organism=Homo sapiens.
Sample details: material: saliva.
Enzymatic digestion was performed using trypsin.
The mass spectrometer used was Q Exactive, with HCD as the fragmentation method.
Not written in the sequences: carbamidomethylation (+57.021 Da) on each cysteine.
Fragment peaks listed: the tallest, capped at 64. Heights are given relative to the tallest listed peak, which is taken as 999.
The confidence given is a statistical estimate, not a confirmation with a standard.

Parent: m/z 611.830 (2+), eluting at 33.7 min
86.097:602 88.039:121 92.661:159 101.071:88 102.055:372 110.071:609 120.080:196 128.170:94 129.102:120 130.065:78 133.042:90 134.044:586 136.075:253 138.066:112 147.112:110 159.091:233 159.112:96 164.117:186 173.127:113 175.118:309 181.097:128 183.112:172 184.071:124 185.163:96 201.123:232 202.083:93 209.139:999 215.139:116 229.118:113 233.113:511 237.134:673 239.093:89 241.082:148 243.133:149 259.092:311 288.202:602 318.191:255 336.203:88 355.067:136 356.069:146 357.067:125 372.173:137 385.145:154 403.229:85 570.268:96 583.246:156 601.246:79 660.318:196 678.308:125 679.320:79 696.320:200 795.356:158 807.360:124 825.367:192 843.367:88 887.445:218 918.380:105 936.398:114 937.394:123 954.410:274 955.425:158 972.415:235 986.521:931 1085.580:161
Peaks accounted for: 86.097 imm L/I; 88.039 imm D; 102.055 imm E; 110.071 imm H; 175.118 y(1); 201.123 int. DL-CO; 209.139 a(2); 229.118 int. DL; 237.134 b(2); 288.202 y(2); 318.191 b(3)-H2O; 336.203 b(3); 403.229 y(3); 660.318 y(6); 887.445 y(8); 986.521 y(9); 1085.580 y(10)
Top candidate: HVVNIGAEDLR (prob. 99%)
Elemental formula: C52H87N17O17; Intensity explained: 47%; Backbone bonds with an ion: 7 of 10; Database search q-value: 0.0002; Residues whose order the peaks leave open: N4-I5, G6-E8